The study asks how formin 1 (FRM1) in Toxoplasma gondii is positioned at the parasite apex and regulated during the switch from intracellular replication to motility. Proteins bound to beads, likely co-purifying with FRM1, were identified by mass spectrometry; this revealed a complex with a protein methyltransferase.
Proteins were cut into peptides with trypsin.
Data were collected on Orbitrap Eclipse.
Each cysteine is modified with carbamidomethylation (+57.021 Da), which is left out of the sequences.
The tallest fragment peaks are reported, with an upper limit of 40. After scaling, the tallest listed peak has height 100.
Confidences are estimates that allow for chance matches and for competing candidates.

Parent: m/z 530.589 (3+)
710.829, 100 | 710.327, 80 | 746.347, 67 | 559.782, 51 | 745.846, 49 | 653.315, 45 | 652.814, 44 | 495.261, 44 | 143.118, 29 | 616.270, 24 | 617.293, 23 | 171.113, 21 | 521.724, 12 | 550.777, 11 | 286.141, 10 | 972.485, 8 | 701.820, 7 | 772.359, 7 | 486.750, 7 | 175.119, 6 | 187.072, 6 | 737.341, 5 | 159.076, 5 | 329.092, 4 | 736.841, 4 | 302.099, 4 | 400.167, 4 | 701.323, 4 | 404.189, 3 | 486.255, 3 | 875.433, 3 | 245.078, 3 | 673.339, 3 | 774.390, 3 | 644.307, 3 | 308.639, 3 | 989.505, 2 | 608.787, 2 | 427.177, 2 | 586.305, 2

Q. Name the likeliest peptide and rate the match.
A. VADADEPTTSTGNRR [firm, 99%]

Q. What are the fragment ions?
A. 143.118 [a2], 159.076 [int(TG)], 171.113 [b2], 175.119 [y1], 187.072 [int(AD)], 245.078 [int(DE)], 286.141 [b3], 302.099 [int(DAD)], 486.255 [y9-H2O++], 486.750 [y9-NH3++], 495.261 [y9++], 550.777 [y10-H2O++], 559.782 [y10++], 586.305 [y5-NH3], 608.787 [y11-NH3++], 617.293 [y11++], 644.307 [y12-NH3++], 652.814 [y12++], 653.315 [y12++ M+1], 673.339 [y6-NH3], 701.323 [y13-H2O++], 701.820 [y13-NH3++], 710.327 [y13++], 710.829 [y13++ M+1], 736.841 [y14-H2O++], 737.341 [y14-H2O++ M+1], 745.846 [y14++], 746.347 [y14++ M+1], 774.390 [y7-NH3], 875.433 [y8-NH3], 972.485 [y9-NH3], 989.505 [y9]

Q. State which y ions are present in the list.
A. y1, y9, y10, y11, y12, y13 and y14.